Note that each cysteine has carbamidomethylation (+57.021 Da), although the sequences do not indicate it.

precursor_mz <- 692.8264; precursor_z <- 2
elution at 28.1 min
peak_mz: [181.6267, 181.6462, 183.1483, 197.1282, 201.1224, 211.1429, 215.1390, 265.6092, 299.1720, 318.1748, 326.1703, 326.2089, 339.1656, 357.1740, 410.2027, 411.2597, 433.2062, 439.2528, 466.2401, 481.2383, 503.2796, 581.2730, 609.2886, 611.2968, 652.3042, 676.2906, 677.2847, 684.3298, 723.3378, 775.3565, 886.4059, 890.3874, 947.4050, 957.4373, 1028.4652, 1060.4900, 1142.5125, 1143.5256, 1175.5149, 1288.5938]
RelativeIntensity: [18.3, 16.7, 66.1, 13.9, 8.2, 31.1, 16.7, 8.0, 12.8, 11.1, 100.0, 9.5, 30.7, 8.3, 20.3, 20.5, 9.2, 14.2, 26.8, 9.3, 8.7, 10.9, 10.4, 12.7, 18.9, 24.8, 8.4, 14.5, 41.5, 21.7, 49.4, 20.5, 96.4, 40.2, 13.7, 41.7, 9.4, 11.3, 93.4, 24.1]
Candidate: ELNAAYAADGYAR (confidence 0.99)
Elemental formula: C60H89N17O21
Calculated mass: 1383.6419 Da
Mass error: -2.6 ppm
Matched intensity: 31%
Cleavages seen: 8 of 12
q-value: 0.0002
Observed mass: 1383.638 Da
Stretches of unproven order: E1-L2, G10-R13
Peak labels:
215.1390,a(2)
299.1720,int. LNA
339.1656,b(3)-18
357.1740,b(3)
410.2027,b(4)-18
466.2401,y(4)
481.2383,b(5)-18
581.2730,y(5)
652.3042,y(6)
723.3378,y(7)
886.4059,y(8)
957.4373,y(9)
1028.4652,y(10)
1142.5125,y(11)
1143.5256,y(11) iso1

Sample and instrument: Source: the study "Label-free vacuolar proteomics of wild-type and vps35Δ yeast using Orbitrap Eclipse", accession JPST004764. The sample is from Saccharomyces cerevisiae. Conditions of this sample: strain: BY4741; material: isolated vacuoles; genotype: wild type; time: stationary phase. Protein digestion was performed with trypsin. Instrument = Orbitrap Eclipse; fragmentation = HCD.